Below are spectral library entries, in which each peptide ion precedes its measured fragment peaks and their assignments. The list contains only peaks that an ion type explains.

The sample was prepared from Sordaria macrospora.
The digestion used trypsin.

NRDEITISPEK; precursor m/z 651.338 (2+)
129.102	15	y1-H2O+
130.086	14	y1-NH3+
147.113	34	y1+
157.098	3	int. SP-CO
185.092	3	int. SP
199.108	8	int. PE-CO
227.102	21	int. PE
254.125	3	b2-NH3+
258.145	8	y2-H2O+
271.152	5	b2+
276.156	9	y2+
314.135	7	int. SPE
355.197	6	y3-H2O+
356.177	2	y3-NH3+
365.178	2	b6++
373.209	93	y3+
386.180	6	b3+
442.230	8	y4-H2O+
456.232	3	b8-H2O++
460.240	46	y4+
465.230	2	b8++
498.196	2	b4-NH3+
515.222	9	b4+
573.319	4	y5+
600.307	2	a5+
628.304	13	b5+
642.334	13	parent-H2O++
642.825	20	parent-NH3++
674.373	9	y6+
711.341	10	b6-H2O+
729.352	28	b6+
770.418	3	y7-NH3+
787.453	4	y7+
814.439	23	a7+
842.434	40	b7+
899.457	7	y8-NH3+
901.473	22	a8+
911.455	42	b8-H2O+
916.504	2	y8+
929.468	100	b8+
1031.519	8	y9+
1127.570	10	a10+
1155.560	37	b10+
Confidence: 99%

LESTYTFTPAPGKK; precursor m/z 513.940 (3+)
120.081	52	imm F
129.102	21	y1-H2O+
130.086	4	y1-NH3+
136.076	33	imm Y
141.103	7	int. PA-CO
147.113	8	y1+
161.092	3	int. ST-CO
169.097	12	int. PA
171.077	3	int. ST-H2O
186.124	8	int. GK
189.087	5	int. ST
215.139	51	a2+
221.128	7	int. TF-CO
237.124	8	int. TY-CO
243.134	28	b2+
247.108	5	int. TY-H2O
249.124	7	int. TF
265.119	8	int. TY
275.208	3	y2+
283.177	34	int. PGK
332.229	3	y3+
350.169	2	int. TFT
411.273	5	y4-H2O+
413.202	2	b4-H2O+
429.282	100	y4+
451.265	5	int. PAPGK
453.195	7	int. STYT
500.320	13	y5+
597.372	97	y6+
677.314	7	b6-H2O+
695.328	3	b6+
698.420	27	y7+
827.475	2	y8-H2O+
845.491	16	y8+
946.540	8	y9+
1109.605	2	y10+
Confidence: 99%

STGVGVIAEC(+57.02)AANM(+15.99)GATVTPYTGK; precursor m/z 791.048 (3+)
171.074	4	b2-H2O+
185.129	3	int. IA
189.086	5	b2+
201.124	8	int. TV
204.135	9	y2+
214.118	5	int. GVG
228.098	18	b3-H2O+
246.109	11	b3+
262.085	5	int. NM(+15.99)
305.181	16	y3+
313.185	3	int. GVGV
317.182	8	a4+
345.178	6	b4+
361.115	3	int. AEC(+57.02)
362.168	3	int. TPY
384.188	12	b5-H2O+
399.223	4	int. TVTP
402.198	3	b5+
419.195	3	int. PYTG
473.273	6	a6+
483.257	15	b6-H2O+
501.266	12	b6+
565.299	100	y5+
614.351	4	b7+
648.333	7	y6-H2O+
666.347	60	y6+
765.409	27	y7+
866.462	53	y8+
937.495	7	y9+
994.520	54	y10+
1141.547	6	y11+
1255.593	11	y12+
Confidence: 99%

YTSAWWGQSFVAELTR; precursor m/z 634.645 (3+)
136.076	24	imm Y
158.092	2	y1-NH3+
159.092	27	imm W
171.113	2	int. VA
173.092	1	int. AE-CO
175.119	12	y1+
186.087	8	int. GQ
201.088	5	int. AE
207.113	7	int. SF-CO
235.107	5	int. SF
237.124	14	a2+
247.107	3	b2-H2O+
255.108	3	int. GQS-H2O
259.140	4	y2-NH3+
265.119	10	b2+
273.118	1	int. GQS
276.167	7	y2+
334.139	5	b3-H2O+
372.168	3	int. WGQ
372.221	2	y3-NH3+
389.251	18	y3+
405.176	3	b4-H2O+
446.203	2	int. TSAW
459.200	2	int. WGQS
518.294	25	y4+
581.270	3	a5+
589.329	100	y5+
609.265	8	b5+
688.398	65	y6+
777.333	2	b6-H2O+
795.341	3	b6+
834.359	2	b7-H2O+
835.468	27	y7+
905.480	2	y8-NH3+
922.501	39	y8+
1049.440	2	b9-H2O+
1090.547	6	y10-NH3+
1107.570	7	y10+
Confidence: 99%

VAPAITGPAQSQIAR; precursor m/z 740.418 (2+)
141.102	8	int. AP-CO
143.118	2	a2+
169.097	43	int. AP
171.113	3	b2+
175.119	4	y1+
215.138	2	int. IT
226.119	2	int. GPA
240.134	4	int. APA
246.156	2	y2+
268.165	7	b3+
282.181	19	int. PAI
311.206	3	a4+
327.167	4	int. TGPA
339.202	11	b4+
353.217	3	int. APAI
383.230	8	int. PAIT
424.291	4	a5+
435.740	2	y8++
440.251	5	int. PAITG
452.292	5	b5+
514.774	2	y10++
553.335	1	b6+
574.331	6	y5+
646.354	2	y13-H2O++
655.362	16	y13++
702.383	4	y6+
870.478	46	y8+
909.489	1	y9-H2O+
910.462	4	y9-NH3+
927.501	71	y9+
1010.541	2	y10-H2O+
1011.515	1	y10-NH3+
1028.548	100	y10+
1141.632	25	y11+
1212.667	10	y12+
1309.716	7	y13+
Confidence: 99%